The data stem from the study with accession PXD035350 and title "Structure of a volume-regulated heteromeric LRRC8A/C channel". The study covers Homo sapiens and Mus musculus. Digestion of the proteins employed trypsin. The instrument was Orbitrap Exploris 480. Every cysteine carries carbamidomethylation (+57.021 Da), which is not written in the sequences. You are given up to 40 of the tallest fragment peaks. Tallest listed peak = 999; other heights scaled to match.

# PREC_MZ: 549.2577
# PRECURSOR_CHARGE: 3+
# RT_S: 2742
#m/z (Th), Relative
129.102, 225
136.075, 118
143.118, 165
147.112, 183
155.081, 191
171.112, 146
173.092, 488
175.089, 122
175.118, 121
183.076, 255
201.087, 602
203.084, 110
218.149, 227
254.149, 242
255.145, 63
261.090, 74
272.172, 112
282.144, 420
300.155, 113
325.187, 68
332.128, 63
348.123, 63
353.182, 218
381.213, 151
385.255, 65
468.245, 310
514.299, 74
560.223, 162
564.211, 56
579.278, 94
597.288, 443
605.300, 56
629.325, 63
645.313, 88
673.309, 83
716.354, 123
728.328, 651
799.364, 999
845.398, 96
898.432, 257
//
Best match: NRECLQESDEIPR, 90%
Theoretical neutral mass: 1644.7526 Da
From protein: Intraflagellar transport protein 52 homolog (IFT52, Q9Y366)
Residues: 273-285
Taxon: Homo sapiens
Order taken from the database: N1-C4
Fragment annotation: [(175.118, "y_1"), (272.172, "y_2"), (385.255, "y_3"), (514.299, "y_4"), (629.325, "y_5"), (716.354, "y_6"), (845.398, "y_7"), (560.223, "b_4"), (673.309, "b_5"), (255.145, "y_2-17"), (645.313, "a_5")]
Likely co-fragmented peptide: EAVAMESYAK [z=2] - y_1 147.112, b_2 201.087, y_2 218.149, b_3 300.155, y_3 381.213, y_4 468.245, y_5 597.288, y_6 728.328, y_7 799.364, y_8 898.432